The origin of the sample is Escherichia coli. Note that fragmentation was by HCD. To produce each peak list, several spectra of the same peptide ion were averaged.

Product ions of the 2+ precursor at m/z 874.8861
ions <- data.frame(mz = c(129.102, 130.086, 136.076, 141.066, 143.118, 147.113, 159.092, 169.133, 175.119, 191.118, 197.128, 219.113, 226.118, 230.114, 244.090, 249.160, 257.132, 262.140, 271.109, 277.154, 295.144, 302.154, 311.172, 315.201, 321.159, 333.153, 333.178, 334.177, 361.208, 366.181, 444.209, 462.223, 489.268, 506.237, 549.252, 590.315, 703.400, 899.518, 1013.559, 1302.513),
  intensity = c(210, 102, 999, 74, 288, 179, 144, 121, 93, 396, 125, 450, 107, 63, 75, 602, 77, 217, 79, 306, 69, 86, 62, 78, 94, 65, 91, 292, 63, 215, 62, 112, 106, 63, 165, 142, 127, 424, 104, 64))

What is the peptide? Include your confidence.
YLGIGDY(ox)ESWSEADK - 0.99

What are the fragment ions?
129.102 y1-H2O
130.086 y1-NH3
136.076 immonium Y
147.113 y1
159.092 immonium W
249.160 a2
262.140 y2
277.154 b2
333.178 y3
334.177 b3
444.209 y4-H2O
462.223 y4
549.252 y5
1302.513 y11